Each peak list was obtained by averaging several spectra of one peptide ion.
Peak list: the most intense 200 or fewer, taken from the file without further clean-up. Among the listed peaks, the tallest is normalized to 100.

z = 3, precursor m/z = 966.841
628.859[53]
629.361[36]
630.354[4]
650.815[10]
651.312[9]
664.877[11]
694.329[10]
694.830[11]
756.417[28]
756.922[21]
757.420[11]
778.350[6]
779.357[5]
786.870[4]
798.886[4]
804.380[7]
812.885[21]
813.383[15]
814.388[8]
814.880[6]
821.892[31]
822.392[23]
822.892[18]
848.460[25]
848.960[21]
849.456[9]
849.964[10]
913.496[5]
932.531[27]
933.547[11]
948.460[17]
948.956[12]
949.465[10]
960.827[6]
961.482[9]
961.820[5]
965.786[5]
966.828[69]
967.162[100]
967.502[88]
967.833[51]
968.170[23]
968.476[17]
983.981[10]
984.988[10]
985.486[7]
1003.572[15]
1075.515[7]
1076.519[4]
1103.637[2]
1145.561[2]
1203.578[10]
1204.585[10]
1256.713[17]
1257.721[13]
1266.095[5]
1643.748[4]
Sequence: MLDDFRPTVGAPSPSAPGVAPSFLDIIK (fairly high)
Formula: C132H208N32O39S
Calculated monoisotopic mass: 2897.4997 Da
Bond coverage: 8 of 27
Order not fixed by the main ion series: M1-R6, P7-V9, G10-A11, P14-A16, P17-V19, P21-K28
Interpreted peaks: 967.162 -> precursor^3+ isotope | 967.502 -> precursor^3+ 2nd isotope | 966.828 -> precursor^3+ | 628.859 -> y12^2+ | 967.833 -> precursor^3+ 3rd isotope | 629.361 -> y12^2+ isotope | 821.892 -> b16^2+ | 756.417 -> y15^2+ | 932.531 -> y8 | 848.460 -> y17^2+ | 822.392 -> b16^2+ isotope | 848.960 -> y17^2+ isotope | 812.885 -> b16-H2O^2+ | 756.922 -> y15^2+ isotope | 822.892 -> b16^2+ 2nd isotope | 948.460 -> b19^2+ | 1256.713 -> y12 | 1003.572 -> y9 | 813.383 -> b16-H2O^2+ isotope | 1257.721 -> y12 isotope | 948.956 -> b19^2+ isotope | 694.830 -> b13^2+ isotope | 933.547 -> y8 isotope | 757.420 -> y15^2+ 2nd isotope | 1204.585 -> b11 isotope | 1203.578 -> b11 | 694.329 -> b13^2+ | 949.465 -> b19^2+ 2nd isotope | 983.981 -> b20^2+ | 650.815 -> b12^2+ | 849.964 -> y17^2+ 3rd isotope | 849.456 -> y17^2+ 2nd isotope | 651.312 -> b12^2+ isotope | 1075.515 -> b9 | 960.827 -> precursor-H2O^3+ | 778.350 -> b6 | 779.357 -> b6 isotope | 1076.519 -> b9 isotope

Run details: Organism: Zea mays. These are CID spectra.